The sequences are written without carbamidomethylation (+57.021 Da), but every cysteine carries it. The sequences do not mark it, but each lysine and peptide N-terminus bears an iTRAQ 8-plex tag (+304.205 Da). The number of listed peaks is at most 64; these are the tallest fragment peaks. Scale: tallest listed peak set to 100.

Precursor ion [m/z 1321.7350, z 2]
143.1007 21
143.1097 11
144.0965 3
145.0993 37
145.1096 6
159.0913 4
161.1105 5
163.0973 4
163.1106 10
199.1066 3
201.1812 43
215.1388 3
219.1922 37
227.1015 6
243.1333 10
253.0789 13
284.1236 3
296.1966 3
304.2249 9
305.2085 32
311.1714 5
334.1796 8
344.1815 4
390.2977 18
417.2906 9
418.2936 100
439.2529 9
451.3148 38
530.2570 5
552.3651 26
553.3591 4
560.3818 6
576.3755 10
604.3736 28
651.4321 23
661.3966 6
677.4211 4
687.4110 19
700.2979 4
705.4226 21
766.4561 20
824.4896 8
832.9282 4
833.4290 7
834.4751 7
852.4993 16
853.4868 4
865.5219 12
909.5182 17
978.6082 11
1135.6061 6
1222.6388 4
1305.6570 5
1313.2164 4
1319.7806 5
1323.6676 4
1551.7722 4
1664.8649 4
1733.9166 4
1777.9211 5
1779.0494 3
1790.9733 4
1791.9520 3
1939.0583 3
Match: IWTFGPESTGGNILVDVTK (high)
Mods: only the fixed ones | Molecular formula: C107[13C]14H192N28[15N]2O35 | Monoisotopic mass: 2641.4577 Da | Error: -0.8 ppm | Bond coverage: 15 of 18 | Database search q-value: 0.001 | Order not shown by the fragments: P6-E7, G10-N12
Peak labels: 451.3148 (y1); 552.3651 (y2); 651.4321 (y3); 766.4561 (y4); 865.5219 (y5); 978.6082 (y6); 1319.7806 (y10); 1790.9733 (y15); 418.2936 (b1); 604.3736 (b2); 705.4226 (b3); 852.4993 (b4); 909.5182 (b5); 1135.6061 (b7); 1222.6388 (b8); 1323.6676 (b9); 1551.7722 (b12); 1664.8649 (b13); 1777.9211 (b14); 687.4110 (b3-H2O); 834.4751 (b4-H2O); 1305.6570 (b9-H2O); 390.2977 (a1); 576.3755 (a2); 677.4211 (a3); 824.4896 (a4); 1313.2164 (precursor-NH3²⁺); 199.1066 (int PE-CO); 227.1015 (int PE); 284.1236 (int GPE); 159.0913 (Imm-W)

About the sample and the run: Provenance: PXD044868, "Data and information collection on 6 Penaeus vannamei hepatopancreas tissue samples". Organism: Penaeus vannamei. Recorded for this sample: material: hepatopancreas; treatment: white spot syndrome virus infection; time: 12 h post infection. For digestion, trypsin was used. Instrument of acquisition: Q Exactive HF.